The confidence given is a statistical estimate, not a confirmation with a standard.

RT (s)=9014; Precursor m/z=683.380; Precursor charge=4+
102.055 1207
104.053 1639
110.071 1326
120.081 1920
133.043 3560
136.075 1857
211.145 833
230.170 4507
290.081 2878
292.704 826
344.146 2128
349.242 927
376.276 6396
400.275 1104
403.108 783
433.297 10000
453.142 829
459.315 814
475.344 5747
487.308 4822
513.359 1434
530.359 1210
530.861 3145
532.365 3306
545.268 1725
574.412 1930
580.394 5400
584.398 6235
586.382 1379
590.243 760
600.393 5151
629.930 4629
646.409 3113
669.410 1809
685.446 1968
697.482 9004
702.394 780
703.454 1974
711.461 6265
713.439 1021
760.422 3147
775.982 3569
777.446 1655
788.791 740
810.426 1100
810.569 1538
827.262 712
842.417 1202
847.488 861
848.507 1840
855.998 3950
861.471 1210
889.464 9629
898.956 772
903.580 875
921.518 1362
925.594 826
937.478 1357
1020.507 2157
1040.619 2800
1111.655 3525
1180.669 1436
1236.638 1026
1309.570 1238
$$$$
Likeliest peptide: [+229.1629]-ASVLC[+57.0215]EMC[+57.0215]EYVVK[+229.1629]EVVK[+229.1629]
Confidence in the match: 0.99
Next best: -
Chemical formula: C112[13C]12H207N24[15N]3O34S3; Theoretical neutral mass: 2729.4775 Da; Intensity explained: 56%; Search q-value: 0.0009; From protein: Prosaposin (PSAP, A0ABI7YHN0); Taxon: Felis catus; Observed mass: 2729.491 Da
Ions assigned: 889.46 -> b6; 376.28 -> y1; 711.46 -> y8(2+); 475.34 -> y2; 580.39 -> y6(2+); 600.39 -> b4; 487.31 -> b3; 629.93 -> y7(2+); 230.17 -> whole tag; 856.00 -> y10(2+); 775.98 -> y9(2+); 133.04 -> immonium C(cam); 760.42 -> b5; 530.86 -> y5(2+); 290.08 -> int. C[+57.0215]E; 1020.51 -> b7; 703.45 -> y4; 685.45 -> y4-18; 574.41 -> y3; 136.08 -> immonium Y; 104.05 -> immonium M; 921.52 -> y11(2+); 1309.57 -> b9; 861.47 -> a6; 102.06 -> immonium E; 847.49 -> y10-17(2+); 453.14 -> int. C[+57.0215]EY; 459.32 -> a3
Likely co-fragmented peptide: [+229.1629]-GIIAILDDAC[+57.0215]MNVGK[+229.1629] (3+), giving 400.28 -> b2; 433.30 -> y2; 513.36 -> b3; 532.37 -> y3; 584.40 -> b4; 646.41 -> y4; 697.48 -> b5; 777.45 -> y5; 810.57 -> b6; 925.59 -> b7; 937.48 -> y6; 1040.62 -> b8; 1111.66 -> b9

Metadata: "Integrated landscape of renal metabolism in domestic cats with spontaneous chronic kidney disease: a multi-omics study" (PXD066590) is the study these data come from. The sample material stems from Felis catus. Conditions of this sample: material: kidney medulla. The peptides result from digestion with trypsin. MS used: Orbitrap Fusion Lumos.